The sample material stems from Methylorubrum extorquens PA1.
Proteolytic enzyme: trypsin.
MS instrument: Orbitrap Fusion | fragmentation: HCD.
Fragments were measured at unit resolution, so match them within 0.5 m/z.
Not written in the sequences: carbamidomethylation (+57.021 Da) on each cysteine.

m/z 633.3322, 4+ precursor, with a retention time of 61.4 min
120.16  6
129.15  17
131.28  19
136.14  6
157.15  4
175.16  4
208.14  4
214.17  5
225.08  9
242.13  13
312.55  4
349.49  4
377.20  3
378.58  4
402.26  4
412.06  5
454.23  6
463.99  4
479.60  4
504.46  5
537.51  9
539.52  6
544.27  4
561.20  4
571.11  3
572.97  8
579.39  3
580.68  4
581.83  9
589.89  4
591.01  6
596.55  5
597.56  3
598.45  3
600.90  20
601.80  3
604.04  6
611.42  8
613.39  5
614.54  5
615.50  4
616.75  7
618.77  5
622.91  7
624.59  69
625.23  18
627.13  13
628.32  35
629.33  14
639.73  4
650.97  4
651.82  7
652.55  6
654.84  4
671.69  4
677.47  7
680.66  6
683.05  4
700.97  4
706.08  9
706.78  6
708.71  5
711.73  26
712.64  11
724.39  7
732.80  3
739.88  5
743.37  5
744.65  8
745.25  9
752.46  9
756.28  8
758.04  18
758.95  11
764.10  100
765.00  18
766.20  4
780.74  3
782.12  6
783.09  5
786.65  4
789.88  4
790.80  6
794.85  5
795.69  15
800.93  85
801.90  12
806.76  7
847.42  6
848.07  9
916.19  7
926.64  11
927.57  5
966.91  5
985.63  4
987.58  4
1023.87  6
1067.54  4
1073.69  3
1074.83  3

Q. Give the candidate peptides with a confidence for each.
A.
- IQGVSNTHDYIASAFGLKPEQVR: very high, 99%

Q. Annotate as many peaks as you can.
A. 175.16 is y1; 402.26 is y3; 628.32 is y5; 926.64 is y8; 1073.69 is y9; 537.51 is y9^2; 572.97 is y10^2; 711.73 is y19^3; 764.10 is y21^3; 242.13 is b2; 225.08 is b2-NH3; 214.17 is a2; 120.16 is F immonium; 136.14 is Y immonium; 629.33 is y5+i; 927.57 is y8+i